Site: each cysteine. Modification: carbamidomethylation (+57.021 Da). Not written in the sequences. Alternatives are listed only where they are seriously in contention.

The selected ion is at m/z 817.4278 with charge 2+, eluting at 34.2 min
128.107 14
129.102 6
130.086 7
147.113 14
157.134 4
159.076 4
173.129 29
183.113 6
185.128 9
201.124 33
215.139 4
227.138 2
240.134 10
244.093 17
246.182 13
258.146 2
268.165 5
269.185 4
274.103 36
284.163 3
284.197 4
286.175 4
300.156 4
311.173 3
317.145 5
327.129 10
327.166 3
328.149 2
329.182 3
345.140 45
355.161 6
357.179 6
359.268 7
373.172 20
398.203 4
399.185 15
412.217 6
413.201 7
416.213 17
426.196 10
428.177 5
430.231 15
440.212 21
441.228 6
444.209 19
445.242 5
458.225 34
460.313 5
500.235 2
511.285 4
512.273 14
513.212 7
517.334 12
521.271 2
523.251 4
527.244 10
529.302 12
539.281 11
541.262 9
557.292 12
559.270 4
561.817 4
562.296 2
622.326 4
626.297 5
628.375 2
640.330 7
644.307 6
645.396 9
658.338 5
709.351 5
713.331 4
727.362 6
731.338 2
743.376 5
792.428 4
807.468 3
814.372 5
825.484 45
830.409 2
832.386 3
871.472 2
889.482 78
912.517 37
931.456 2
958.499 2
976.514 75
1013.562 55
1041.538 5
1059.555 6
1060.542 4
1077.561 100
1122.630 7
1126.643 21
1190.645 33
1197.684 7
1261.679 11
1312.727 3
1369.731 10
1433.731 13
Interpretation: VTGDALTSPM(+15.99)QGTIVK, almost certain, 99%
Modified residues: oxidation on M10
Elemental formula: C69H120N18O25S
Monoisotopic mass: 1632.8393 Da
Share of listed intensity explained: 77%
Bonds covered: 14 of 15
Source protein: biotin carboxylase (accC, Q0RRE8)
Precursor neutral mass: 1632.841 Da
Residues whose order the peaks leave open: V1-T2
Assigned peaks: y1 147.113 | y2 246.182 | y3 359.268 | y4 460.313 | y5 517.334 | y6 645.396 | y7 792.428 | y8 889.482 | y8^2+ 445.242 | y9 976.514 | y10 1077.561 | y10^2+ 539.281 | y11 1190.645 | y12 1261.679 | y14 1433.731 | b2 201.124 | b3 258.146 | b4 373.172 | b5 444.209 | b6 557.292 | b7 658.338 | y1-18 129.102 | y1-17 130.086 | y8-64 825.484 | y8-18 871.472 | y9-64 912.517 | y9-18 958.499 | y10-64 1013.562 | y10-18 1059.555 | y10-17 1060.542 | y11-64 1126.643 | y12-64 1197.684 | y14-64 1369.731 | b2-18 183.113 | b3-18 240.134 | b4-18 355.161 | b5-18 426.196 | b7-18 640.330 | b8-18 727.362 | a2 173.129 | a5 416.213 | a6 529.302 | int. AL-28 157.134 | int. TG 159.076 | int. AL 185.128 | int. LT 215.139 | int. GDA 244.093 | int. ALT-18 268.165 | int. TGD 274.103 | int. ALT 286.175 | int. DAL 300.156 | int. TGDA 345.140 | int. GDAL 357.179 | int. PM(+15.99)QGTI 644.307

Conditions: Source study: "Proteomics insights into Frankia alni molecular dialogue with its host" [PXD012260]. The sample material stems from Frankia alni ACN14a. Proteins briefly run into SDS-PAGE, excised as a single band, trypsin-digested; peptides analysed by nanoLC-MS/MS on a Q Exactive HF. Recorded for this sample: strain: ACN14a. Protein digestion was performed with trypsin.